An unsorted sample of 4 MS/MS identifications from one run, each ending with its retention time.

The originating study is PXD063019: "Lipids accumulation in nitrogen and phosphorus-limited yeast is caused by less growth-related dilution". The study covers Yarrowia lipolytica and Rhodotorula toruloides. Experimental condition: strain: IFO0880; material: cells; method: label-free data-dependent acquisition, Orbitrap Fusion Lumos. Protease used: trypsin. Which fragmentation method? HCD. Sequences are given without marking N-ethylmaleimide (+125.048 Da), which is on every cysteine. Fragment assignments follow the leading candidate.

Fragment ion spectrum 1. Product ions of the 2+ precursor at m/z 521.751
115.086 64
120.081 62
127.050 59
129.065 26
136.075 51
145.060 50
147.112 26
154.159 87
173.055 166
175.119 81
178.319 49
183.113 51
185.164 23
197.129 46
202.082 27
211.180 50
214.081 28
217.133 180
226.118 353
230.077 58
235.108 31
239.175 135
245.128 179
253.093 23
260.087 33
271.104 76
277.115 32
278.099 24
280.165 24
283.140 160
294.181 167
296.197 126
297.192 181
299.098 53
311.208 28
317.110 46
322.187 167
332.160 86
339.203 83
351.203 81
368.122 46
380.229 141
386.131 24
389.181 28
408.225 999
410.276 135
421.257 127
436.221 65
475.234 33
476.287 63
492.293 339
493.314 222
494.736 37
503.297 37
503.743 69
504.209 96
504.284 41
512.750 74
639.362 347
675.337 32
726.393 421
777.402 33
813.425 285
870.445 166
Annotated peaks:
175.119 → y1
322.187 → y2
421.257 → y3
492.293 → y4
639.362 → y5
726.393 → y6
813.425 → y7
870.445 → y8
173.055 → b2
230.077 → b3
317.110 → b4
299.098 → b4-H2O
386.131 → b5-H2O
145.060 → a2
202.082 → a3
512.750 → p-H2O^2+
260.087 → int(N[Deamidated]GS)
120.081 → imm. F
Putative IDs:
- GN[Deamidated]GSSFAVFR (very strong, 98%)
Elution time: 56.6 minutes

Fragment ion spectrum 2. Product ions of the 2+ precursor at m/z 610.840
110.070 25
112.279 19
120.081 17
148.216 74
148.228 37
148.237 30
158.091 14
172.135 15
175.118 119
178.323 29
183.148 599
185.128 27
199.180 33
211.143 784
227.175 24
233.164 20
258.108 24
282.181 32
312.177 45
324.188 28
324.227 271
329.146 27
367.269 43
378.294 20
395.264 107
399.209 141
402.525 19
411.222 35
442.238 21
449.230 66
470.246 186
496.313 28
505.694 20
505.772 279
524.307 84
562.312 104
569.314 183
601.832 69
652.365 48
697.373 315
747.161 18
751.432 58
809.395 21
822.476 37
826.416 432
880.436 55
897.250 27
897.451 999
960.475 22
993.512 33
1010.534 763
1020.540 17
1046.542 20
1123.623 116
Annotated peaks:
175.118 → y1
312.177 → y2
399.209 → y3
470.246 → y4
569.314 → y5
697.373 → y6
826.416 → y7
897.451 → y8
449.230 → y8^2+
1010.534 → y9
505.772 → y9^2+
1123.623 → y10
562.312 → y10^2+
211.143 → b2
324.227 → b3
395.264 → b4
524.307 → b5
652.365 → b6
751.432 → b7
822.476 → b8
158.091 → y1-NH3
809.395 → y7-NH3
993.512 → y9-NH3
183.148 → a2
367.269 → a4
496.313 → a5
601.832 → p-H2O^2+
185.128 → int(IA)
199.180 → int(LI-CO)
227.175 → int(LI)
258.108 → int(EQ)
329.146 → int(AEQ)
110.070 → imm. H
Putative IDs:
- PLIAEQVASHR (very strong, 99%)
Elution time: 52.7 minutes

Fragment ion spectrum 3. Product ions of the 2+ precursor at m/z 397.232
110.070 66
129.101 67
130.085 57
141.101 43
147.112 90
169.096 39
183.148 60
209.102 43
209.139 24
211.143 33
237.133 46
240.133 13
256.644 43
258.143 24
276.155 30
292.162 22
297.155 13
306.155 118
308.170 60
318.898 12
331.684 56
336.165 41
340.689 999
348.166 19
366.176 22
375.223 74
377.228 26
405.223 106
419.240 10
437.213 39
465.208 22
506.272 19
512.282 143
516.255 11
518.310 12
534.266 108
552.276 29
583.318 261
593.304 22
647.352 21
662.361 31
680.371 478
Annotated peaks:
147.112 → y1
276.155 → y2
375.223 → y3
512.282 → y4
256.644 → y4^2+
583.318 → y5
292.162 → y5^2+
680.371 → y6
340.689 → y6^2+
211.143 → b2
419.240 → b4
518.310 → b5
647.352 → b6
129.101 → y1-H2O
130.085 → y1-NH3
258.143 → y2-H2O
662.361 → y6-H2O
331.684 → y6-H2O^2+
183.148 → a2
141.101 → int(PA-CO)
169.096 → int(PA)
209.102 → int(AH)
209.139 → int(HV-CO)
237.133 → int(HV)
306.155 → int(PAH)
308.170 → int(AHV)
348.166 → int(HVE-H2O)
366.176 → int(HVE)
405.223 → int(PAHV)
437.213 → int(AHVE)
534.266 → int(PAHVE)
110.070 → imm. H
Putative IDs:
- LPAHVEK (very strong, 99%)
Elution time: 21.8 minutes

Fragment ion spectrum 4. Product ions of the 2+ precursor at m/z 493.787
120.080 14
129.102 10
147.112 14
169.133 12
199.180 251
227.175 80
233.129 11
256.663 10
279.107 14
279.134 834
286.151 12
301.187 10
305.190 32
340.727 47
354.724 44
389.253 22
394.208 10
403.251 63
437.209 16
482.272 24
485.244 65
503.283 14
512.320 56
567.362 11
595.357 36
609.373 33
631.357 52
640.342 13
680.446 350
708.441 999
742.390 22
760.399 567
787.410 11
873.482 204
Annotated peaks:
279.134 → y2
631.357 → y5
760.399 → y6
873.482 → y7
227.175 → b2
512.320 → b4
256.663 → b4^2+
609.373 → b5
305.190 → b5^2+
708.441 → b6
354.724 → b6^2+
403.251 → b7^2+
742.390 → y6-H2O
199.180 → a2
680.446 → a6
286.151 → int(ER)
482.272 → int(ERPV)
Putative IDs:
- LLERPVPY (very strong, 99%)
Elution time: 47.2 minutes